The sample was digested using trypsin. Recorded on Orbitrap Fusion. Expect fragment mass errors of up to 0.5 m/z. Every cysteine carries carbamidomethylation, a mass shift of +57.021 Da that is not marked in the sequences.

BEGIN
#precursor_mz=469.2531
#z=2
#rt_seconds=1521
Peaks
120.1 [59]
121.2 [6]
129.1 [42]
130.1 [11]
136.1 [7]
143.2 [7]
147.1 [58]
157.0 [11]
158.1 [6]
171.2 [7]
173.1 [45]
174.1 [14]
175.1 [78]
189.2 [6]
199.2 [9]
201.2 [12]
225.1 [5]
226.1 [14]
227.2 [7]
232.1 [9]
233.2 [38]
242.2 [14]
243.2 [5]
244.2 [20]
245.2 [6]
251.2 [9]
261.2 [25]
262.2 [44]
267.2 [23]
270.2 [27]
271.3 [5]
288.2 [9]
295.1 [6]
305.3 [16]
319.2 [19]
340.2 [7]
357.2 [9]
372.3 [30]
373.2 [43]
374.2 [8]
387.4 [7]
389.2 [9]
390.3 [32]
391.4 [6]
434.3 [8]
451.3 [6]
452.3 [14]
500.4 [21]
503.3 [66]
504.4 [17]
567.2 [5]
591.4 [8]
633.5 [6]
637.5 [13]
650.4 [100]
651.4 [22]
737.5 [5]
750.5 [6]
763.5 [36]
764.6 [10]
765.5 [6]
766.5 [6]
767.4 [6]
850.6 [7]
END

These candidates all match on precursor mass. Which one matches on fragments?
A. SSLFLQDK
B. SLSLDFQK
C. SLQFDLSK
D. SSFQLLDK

A, which is SSLFLQDK.

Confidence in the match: 99%
Peaks accounted for: {"immonium F": 120.1, "y1-H2O": 129.1, "a2 or y1": 147.1, "b2-H2O": 157.0, "b2": 175.1, "y2-H2O": 244.2, "y2": 262.2, "b3-H2O": 270.2, "b3": 288.2, "y3-H2O": 372.3, "y3-NH3 or y6-H2O²⁺": 373.2, "y3": 390.3, "y3+i": 391.4, "y4": 503.3, "y4+i": 504.4, "y5": 650.4, "y5+i": 651.4, "y6": 763.5, "y6+i": 764.6, "y7": 850.6}